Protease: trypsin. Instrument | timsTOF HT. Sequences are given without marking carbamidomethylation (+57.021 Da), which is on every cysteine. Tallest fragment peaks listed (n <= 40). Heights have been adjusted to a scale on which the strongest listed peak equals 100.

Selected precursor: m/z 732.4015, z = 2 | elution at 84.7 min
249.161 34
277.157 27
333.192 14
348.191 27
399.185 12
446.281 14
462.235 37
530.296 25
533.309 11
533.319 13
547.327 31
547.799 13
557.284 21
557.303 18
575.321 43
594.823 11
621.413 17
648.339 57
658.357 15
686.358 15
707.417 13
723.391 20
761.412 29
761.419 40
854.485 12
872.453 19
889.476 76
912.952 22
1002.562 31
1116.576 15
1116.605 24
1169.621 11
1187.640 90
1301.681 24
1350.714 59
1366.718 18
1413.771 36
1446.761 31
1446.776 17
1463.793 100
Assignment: LYANLQLDSLWK [very high]
Mods: none | Molecular formula: C69H106N16O19 | Calculated monoisotopic mass: 1462.7820 Da | Error: +4.4 ppm | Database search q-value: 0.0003 | Precursor neutral mass: 1462.788 Da | Residues the ladder does not order: W11-K12
Explained peaks: 333.19 = y_2 +WK, 446.28 = y_3 +L, 533.31 = y_4 +S, 648.34 = y_5 +D, 761.42 = y_6 +L, 889.48 = y_7 +Q, 1002.56 = y_8 +L, 1116.61 = y_9 +N, 1187.64 = y_10 +A, 1350.71 = y_11 +Y, 277.16 = b_2 +LY, 348.19 = b_3 +A, 462.24 = b_4 +N, 575.32 = b_5 +L, 872.45 = y_7-NH3, 1169.62 = y_10-H2O, 557.30 = b_5-H2O, 686.36 = b_6-NH3, 249.16 = a_2, 547.33 = a_5, 723.39 = precursor-H2O++, 1463.79 = precursor